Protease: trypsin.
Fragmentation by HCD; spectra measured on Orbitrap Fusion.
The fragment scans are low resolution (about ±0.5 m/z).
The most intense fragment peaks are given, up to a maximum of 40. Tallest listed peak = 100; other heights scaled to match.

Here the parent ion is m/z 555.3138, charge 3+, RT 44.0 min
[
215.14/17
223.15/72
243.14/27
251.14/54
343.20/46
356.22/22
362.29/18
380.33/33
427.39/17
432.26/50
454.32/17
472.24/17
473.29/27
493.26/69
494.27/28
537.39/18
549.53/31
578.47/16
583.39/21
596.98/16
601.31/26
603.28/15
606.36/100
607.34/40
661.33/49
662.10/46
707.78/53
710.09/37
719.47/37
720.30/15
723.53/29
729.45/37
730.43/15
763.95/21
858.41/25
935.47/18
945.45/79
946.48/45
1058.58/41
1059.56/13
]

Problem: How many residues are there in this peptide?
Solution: Number of residues: 14.

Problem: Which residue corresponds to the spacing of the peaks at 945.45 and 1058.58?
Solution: Gap: 113.13 | Match: leucine or isoleucine (L/I) | Residue mass: 113.08

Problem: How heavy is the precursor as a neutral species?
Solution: First m/z − 1.00728, then × 3: 1662.920 Da.

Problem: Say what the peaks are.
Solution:
343.20,y3+ +PVK
472.24,y4+ +E
601.31,y5+ +E
729.45,y6+ +K
858.41,y7+ +E
945.45,y8+ +S
473.29,y8++
1058.58,y9+ +L
707.78,y12++ +ELI
763.95,y13++ +I
251.14,b2+ +HI
380.33,b3+ +E
493.26,b4+ +L
606.36,b5+ +I
719.47,b6+ +L
935.47,b8+ +SE
596.98,b10++ +KE
661.33,b11++ +E
710.09,b12++ +P
454.32,y4-H2O+
583.39,y5-H2O+
223.15,a2+
549.53,precursor-H2O+++
494.27,b4+ M+1
607.34,b5+ M+1
720.30,b6+ M+1
730.43,y6+ M+1
946.48,y8+ M+1
1059.56,y9+ M+1

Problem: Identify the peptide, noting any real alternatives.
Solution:
  HIELILSEKEEPVK	0.99

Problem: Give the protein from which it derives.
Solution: Large ribosomal subunit protein uL22z (RPL17A, Q93VI3), residues 146 to 159; it is shared, with other genes numbering 2.

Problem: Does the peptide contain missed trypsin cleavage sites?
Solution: Yes; the enzyme missed 1, after K9.

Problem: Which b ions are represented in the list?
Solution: b2, b3, b4, b5, b6, b8, b10, b11 and b12.